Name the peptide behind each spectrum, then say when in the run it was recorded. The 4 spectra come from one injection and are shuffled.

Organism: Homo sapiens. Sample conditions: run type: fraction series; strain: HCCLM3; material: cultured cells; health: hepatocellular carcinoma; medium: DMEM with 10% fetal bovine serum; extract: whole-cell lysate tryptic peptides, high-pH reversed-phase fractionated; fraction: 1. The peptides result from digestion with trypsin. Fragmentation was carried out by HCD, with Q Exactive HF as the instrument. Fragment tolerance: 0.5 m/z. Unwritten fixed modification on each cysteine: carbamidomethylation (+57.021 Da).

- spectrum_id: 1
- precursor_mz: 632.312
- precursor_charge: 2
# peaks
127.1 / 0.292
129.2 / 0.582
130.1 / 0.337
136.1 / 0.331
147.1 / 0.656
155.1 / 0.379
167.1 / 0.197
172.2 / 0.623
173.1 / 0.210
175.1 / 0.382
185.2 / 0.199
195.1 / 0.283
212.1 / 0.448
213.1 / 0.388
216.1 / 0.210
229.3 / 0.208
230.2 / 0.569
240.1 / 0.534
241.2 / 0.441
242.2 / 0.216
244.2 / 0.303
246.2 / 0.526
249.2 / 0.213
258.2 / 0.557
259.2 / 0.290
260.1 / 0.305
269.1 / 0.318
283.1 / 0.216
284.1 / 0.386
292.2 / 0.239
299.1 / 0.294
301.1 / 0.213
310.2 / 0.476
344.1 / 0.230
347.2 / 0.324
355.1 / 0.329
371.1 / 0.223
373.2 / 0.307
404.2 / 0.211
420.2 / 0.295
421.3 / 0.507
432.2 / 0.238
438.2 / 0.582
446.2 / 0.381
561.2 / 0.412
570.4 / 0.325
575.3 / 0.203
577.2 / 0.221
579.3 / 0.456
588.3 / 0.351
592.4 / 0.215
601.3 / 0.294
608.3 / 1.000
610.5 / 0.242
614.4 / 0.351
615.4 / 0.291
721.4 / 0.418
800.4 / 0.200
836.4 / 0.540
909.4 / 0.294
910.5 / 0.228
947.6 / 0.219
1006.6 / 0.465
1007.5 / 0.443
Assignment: QEPGNYEVSIK
Confidence: 0.99
Matched peaks:
m/z 147.1: y(1)
m/z 260.1: y(2)
m/z 347.2: y(3)
m/z 446.2: y(4)
m/z 575.3: y(5)
m/z 909.4: y(8)
m/z 1006.6: y(9)
m/z 258.2: b(2)
m/z 355.1: b(3)
m/z 129.2: y(1)-18
m/z 240.1: b(2)-18
m/z 800.4: b(7)-18
m/z 230.2: a(2)
m/z 136.1: immonium Y
RT (min): 34.6

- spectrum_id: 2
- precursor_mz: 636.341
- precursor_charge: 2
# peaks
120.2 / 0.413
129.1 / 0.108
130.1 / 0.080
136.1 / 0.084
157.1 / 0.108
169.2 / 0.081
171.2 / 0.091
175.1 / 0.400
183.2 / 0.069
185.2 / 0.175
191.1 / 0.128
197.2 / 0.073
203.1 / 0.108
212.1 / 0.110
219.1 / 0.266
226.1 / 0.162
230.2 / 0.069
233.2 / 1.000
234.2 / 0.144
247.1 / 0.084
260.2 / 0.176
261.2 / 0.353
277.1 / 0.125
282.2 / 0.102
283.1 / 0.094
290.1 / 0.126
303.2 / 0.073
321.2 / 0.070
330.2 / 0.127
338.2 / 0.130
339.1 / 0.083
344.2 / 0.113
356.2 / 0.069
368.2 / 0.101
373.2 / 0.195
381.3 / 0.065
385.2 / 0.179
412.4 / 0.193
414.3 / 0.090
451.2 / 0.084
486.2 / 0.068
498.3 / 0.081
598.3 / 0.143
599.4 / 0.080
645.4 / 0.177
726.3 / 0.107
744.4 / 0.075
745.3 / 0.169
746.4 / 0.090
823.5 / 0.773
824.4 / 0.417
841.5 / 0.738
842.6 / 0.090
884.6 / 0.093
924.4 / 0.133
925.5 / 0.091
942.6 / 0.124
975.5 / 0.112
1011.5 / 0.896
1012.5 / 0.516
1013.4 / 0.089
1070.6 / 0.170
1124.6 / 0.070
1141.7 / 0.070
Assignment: FLSTPQFLYR
Confidence: 0.99
Matched peaks:
m/z 175.1: y(1)
m/z 338.2: y(2)
m/z 451.2: y(3)
m/z 598.3: y(4)
m/z 726.3: y(5)
m/z 823.5: y(6)
m/z 412.4: y(6)(2+)
m/z 924.4: y(7)
m/z 1011.5: y(8)
m/z 1124.6: y(9)
m/z 261.2: b(2)
m/z 157.1: y(1)-18
m/z 321.2: y(2)-17
m/z 330.2: b(3)-18
m/z 233.2: a(2)
m/z 136.1: immonium Y
m/z 824.4: y(6) M+1
m/z 925.5: y(7) M+1
m/z 1012.5: y(8) M+1
RT (min): 61.9

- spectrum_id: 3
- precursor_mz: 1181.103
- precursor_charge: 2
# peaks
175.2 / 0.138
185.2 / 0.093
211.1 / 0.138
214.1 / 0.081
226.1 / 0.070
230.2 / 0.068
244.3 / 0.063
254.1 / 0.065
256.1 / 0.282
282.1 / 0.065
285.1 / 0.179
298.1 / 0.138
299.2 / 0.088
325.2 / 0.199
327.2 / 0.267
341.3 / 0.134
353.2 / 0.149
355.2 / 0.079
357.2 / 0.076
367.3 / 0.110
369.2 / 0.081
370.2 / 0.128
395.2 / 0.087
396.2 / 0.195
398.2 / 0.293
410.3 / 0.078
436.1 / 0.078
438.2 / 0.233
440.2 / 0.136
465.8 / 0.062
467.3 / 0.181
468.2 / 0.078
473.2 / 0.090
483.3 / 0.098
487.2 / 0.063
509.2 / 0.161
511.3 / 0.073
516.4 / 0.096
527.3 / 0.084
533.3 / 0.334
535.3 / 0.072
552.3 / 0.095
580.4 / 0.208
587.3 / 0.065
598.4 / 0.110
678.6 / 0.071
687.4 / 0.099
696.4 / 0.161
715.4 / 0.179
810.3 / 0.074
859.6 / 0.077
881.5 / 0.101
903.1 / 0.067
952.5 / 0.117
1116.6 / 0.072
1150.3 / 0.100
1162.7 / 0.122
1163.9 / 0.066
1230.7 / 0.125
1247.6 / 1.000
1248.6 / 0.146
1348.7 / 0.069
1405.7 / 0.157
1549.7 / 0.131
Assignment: AALAALSLTGSGTPPTAANYPSSSR
Confidence: 0.99
Matched peaks:
m/z 175.2: y(1)
m/z 436.1: y(4)
m/z 533.3: y(5)
m/z 696.4: y(6)
m/z 810.3: y(7)
m/z 881.5: y(8)
m/z 952.5: y(9)
m/z 1247.6: y(12)
m/z 1348.7: y(13)
m/z 1405.7: y(14)
m/z 1549.7: y(16)
m/z 256.1: b(3)
m/z 327.2: b(4)
m/z 398.2: b(5)
m/z 511.3: b(6)
m/z 598.4: b(7)
m/z 1230.7: y(12)-17
m/z 580.4: b(7)-18
m/z 370.2: a(5)
m/z 483.3: a(6)
m/z 1248.6: y(12) M+1
RT (min): 57.1

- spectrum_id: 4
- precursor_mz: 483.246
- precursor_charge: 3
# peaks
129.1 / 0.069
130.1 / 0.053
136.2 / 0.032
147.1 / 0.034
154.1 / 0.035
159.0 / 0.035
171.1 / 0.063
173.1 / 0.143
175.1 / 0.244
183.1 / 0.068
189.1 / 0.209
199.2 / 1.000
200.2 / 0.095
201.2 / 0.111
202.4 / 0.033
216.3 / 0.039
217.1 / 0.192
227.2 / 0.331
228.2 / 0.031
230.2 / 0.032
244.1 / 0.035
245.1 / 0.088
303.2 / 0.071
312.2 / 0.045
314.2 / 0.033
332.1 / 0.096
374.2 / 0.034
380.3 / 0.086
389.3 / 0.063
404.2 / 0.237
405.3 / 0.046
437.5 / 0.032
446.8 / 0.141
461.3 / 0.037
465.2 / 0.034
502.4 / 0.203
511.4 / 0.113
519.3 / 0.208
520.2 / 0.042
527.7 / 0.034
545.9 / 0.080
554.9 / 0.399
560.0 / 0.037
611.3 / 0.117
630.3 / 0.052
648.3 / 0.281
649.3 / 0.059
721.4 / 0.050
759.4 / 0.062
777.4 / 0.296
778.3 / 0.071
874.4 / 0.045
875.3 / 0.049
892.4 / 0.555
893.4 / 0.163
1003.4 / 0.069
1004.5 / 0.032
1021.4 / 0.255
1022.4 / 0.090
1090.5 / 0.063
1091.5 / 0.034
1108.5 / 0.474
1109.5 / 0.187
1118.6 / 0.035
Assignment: LLLSEDEEDTKR
Confidence: 0.99
Matched peaks:
m/z 175.1: y(1)
m/z 303.2: y(2)
m/z 404.2: y(3)
m/z 519.3: y(4)
m/z 648.3: y(5)
m/z 777.4: y(6)
m/z 389.3: y(6)(2+)
m/z 892.4: y(7)
m/z 446.8: y(7)(2+)
m/z 1021.4: y(8)
m/z 511.4: y(8)(2+)
m/z 1108.5: y(9)
m/z 554.9: y(9)(2+)
m/z 611.3: y(10)(2+)
m/z 227.2: b(2)
m/z 465.2: b(8)(2+)
m/z 630.3: y(5)-18
m/z 759.4: y(6)-18
m/z 380.3: y(6)-18(2+)
m/z 874.4: y(7)-18
m/z 875.3: y(7)-17
m/z 1003.4: y(8)-18
m/z 502.4: y(8)-18(2+)
m/z 199.2: a(2)
m/z 312.2: a(3)
m/z 405.3: y(3) M+1
m/z 520.2: y(4) M+1
m/z 649.3: y(5) M+1
m/z 778.3: y(6) M+1
m/z 893.4: y(7) M+1
m/z 1004.5: y(8)-18 M+1
m/z 1022.4: y(8) M+1
m/z 1109.5: y(9) M+1
RT (min): 30.8